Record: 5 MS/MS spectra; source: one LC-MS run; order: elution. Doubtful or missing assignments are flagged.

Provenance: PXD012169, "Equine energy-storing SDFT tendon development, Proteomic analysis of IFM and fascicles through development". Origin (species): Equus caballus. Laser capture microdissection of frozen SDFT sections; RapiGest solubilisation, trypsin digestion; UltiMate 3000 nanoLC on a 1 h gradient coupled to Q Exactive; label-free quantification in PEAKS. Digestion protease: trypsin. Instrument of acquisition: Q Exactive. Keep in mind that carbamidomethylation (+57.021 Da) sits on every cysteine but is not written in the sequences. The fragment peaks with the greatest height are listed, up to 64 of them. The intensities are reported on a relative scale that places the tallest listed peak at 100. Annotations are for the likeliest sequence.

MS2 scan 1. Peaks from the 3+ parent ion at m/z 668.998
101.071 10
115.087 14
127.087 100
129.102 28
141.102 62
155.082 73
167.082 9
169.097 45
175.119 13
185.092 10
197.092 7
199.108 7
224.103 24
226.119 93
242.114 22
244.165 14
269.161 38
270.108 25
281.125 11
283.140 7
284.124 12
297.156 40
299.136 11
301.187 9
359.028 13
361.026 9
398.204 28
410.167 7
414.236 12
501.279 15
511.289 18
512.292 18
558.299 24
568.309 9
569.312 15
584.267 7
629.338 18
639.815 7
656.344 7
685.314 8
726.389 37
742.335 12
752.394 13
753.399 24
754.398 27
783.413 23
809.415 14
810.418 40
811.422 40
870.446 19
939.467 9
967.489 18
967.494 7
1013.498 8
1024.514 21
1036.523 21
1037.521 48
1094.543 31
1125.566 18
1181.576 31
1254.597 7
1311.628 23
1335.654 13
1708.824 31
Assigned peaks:
y(1) 175.119
y(5) 501.279
y(6) 558.299
y(7) 629.338
y(8) 726.389
y(9) 783.413
y(10) 870.446
y(11) 967.494
y(12) 1024.514
y(13) 1125.566
y(14) 1254.597
y(15) 1311.628
y(19) 1708.824
b(2) 169.097
b(3) 226.119
b(4) 297.156
a(2) 141.102
a(4) 269.161
internal GPS-18 224.103
internal GPS 242.114
internal PGD 270.108
internal GAPG 283.140
internal GPSG 299.136
internal PGDK 398.204
internal PGDKGE 584.267
Ranking:
1. PAGAPGDKGETGPSGPAGPTGAR [0.99]

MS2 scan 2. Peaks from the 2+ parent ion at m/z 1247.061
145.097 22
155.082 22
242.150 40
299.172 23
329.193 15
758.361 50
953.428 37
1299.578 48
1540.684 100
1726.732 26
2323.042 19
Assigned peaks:
y(3) 329.193
y(7) 758.361
y(13) 1299.578
y(16) 1540.684
y(18) 1726.732
b(11) 953.428
internal GP 155.082
internal P(ox)K 242.150
internal GP(ox)K 299.172
Ranking:
1. GDAGPAGP(ox)KGEPGSP(ox)GENGAP(ox)GQMGPR [0.20]
2. GDAGP(ox)AGPKGEPGSP(ox)GENGAP(ox)GQMGPR [0.20]
Same sequence; the site is what is uncertain.

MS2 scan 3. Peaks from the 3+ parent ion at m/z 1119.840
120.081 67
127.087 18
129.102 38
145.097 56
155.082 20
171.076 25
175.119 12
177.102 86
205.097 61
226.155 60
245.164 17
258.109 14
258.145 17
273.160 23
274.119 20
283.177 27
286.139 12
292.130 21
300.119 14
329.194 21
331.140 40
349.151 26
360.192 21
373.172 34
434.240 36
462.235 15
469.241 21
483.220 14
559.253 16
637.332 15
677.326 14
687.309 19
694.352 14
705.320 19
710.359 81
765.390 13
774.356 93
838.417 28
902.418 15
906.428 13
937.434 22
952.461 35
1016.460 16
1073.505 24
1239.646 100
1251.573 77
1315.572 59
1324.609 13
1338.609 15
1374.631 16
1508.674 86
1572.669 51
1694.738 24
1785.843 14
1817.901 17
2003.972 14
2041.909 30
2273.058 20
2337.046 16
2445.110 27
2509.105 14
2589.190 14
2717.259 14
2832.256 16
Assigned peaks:
y(1) 175.119
y(3) 329.194
y(7) 774.356
y(9) 902.418
y(10) 1016.460
y(13) 1315.572
y(16) 1572.669
b(2) 205.097
b(3) 292.130
b(4) 349.151
b(5) 462.235
b(8) 705.320
b(16) 1374.631
b(20) 1785.843
y(7)-64 710.359
y(9)-64 838.417
y(10)-64 952.461
y(13)-64 1251.573
y(14)-64 1338.609
y(16)-64 1508.674
y(18)-64 1694.738
y(28)-64 2589.190
y(30)-64 2717.259
b(3)-18 274.119
b(4)-18 331.140
b(6)-18 559.253
b(8)-18 687.309
a(2) 177.102
a(5) 434.240
a(8) 677.326
internal P(ox)GS 258.109
internal SGL 258.145
internal GPK 283.177
internal GLD 286.139
internal GEP(ox) 300.119
internal SGLD 373.172
imm. F 120.081
Ranking:
1. GFSGLDGAKGDAGP(ox)AGPKGEP(ox)GSP(ox)GENGAP(ox)GQM(ox)GPR [0.25]

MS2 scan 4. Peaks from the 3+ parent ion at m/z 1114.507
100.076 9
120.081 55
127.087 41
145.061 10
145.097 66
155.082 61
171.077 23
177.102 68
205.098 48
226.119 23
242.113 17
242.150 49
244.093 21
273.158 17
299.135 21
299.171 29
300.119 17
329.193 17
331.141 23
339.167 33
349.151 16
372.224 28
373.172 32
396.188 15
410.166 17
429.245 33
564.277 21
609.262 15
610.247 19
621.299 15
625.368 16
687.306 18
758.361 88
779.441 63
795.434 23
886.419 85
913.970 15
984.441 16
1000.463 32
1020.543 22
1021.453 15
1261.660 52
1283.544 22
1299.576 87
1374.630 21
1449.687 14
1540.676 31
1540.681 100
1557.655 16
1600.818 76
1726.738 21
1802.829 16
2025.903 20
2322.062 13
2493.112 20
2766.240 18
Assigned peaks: no assignments
Ranking: unidentified

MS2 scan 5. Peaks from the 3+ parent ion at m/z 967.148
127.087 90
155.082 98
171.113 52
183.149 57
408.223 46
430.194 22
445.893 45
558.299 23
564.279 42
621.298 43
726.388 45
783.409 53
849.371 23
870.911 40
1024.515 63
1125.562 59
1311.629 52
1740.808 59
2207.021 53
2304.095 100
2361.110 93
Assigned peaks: no assignments
Ranking: no peptide assigned